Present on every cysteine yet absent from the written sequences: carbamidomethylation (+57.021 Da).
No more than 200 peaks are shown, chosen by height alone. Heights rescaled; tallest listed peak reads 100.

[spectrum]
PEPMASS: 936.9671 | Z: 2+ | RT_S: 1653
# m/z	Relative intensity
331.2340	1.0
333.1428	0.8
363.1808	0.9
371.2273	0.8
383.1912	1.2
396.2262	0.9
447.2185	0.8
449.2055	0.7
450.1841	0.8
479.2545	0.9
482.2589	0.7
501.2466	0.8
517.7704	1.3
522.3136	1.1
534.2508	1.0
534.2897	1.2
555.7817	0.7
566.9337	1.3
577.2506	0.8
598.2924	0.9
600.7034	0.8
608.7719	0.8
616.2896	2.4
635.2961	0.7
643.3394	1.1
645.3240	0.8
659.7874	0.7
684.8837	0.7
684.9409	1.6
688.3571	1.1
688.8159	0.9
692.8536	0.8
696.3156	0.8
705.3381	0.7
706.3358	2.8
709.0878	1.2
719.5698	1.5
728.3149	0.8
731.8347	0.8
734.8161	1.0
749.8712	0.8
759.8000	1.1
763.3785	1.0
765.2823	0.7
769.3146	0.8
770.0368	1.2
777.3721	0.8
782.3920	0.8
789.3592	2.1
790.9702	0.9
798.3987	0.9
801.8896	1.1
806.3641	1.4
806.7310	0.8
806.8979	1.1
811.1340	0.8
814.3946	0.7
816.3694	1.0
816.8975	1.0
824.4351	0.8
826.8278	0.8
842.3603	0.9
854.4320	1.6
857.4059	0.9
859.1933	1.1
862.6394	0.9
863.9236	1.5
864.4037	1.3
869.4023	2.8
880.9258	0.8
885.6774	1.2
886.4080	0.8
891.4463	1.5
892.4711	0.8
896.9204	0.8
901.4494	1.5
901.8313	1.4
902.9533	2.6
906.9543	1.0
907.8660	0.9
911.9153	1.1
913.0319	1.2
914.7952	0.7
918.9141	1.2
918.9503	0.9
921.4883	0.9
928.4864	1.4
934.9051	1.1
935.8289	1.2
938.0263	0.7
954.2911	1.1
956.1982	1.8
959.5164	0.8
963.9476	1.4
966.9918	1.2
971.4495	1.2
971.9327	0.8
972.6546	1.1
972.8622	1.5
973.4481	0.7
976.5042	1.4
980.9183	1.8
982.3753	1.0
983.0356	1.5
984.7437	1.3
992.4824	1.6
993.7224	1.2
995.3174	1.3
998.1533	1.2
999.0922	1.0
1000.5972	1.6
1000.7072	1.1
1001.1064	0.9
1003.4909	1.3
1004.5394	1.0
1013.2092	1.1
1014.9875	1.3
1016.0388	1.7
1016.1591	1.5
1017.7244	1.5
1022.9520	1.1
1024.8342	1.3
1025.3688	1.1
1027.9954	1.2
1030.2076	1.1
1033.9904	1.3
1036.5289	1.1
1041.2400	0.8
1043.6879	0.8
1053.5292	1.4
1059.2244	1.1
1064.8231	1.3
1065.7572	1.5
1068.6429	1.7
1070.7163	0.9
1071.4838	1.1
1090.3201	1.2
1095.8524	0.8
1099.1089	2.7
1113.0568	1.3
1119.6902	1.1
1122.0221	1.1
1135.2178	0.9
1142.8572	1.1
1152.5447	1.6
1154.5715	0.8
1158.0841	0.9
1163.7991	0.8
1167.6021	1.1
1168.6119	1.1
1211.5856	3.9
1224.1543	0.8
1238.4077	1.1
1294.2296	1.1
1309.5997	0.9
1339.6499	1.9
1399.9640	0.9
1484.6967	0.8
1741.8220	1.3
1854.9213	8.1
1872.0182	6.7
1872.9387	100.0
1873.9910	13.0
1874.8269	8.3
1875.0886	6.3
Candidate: LKEYQGTALYATGNTDK
Confidence: 0.90
Chemical formula: C82H129N21O29; Calculated mass: 1871.9265 Da; Intensity explained: 40%; Backbone bonds with an ion: 13 of 16; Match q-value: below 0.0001; Protein's organism: Chryseobacterium nematophagum; Measured neutral mass: 1871.920 Da
Ions assigned: [(363.1808, "y3"), (534.2508, "y5"), (635.2961, "y6"), (706.3358, "y7"), (869.4023, "y8"), (1053.5292, "y10"), (1154.5715, "y11"), (1211.5856, "y12"), (1339.6499, "y13"), (816.3694, "y15^2"), (371.2273, "b3"), (534.2897, "b4"), (891.4463, "b8"), (1004.5394, "b9"), (1167.6021, "b10"), (863.9236, "b16^2"), (1484.6967, "y14-H2O"), (1741.8220, "y16-H2O"), (645.3240, "b5-NH3"), (1872.9387, "parent"), (1168.6119, "b10 iso1")]

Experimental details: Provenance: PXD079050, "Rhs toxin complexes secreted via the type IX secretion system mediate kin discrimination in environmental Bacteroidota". The specimen is from Chryseobacterium nematophagum. Sample details: material: culture supernatant (secreted proteins); time: overnight culture; extract: TCA precipitation. Peptides were produced with trypsin as the protease. Note that the instrument was timsTOF HT.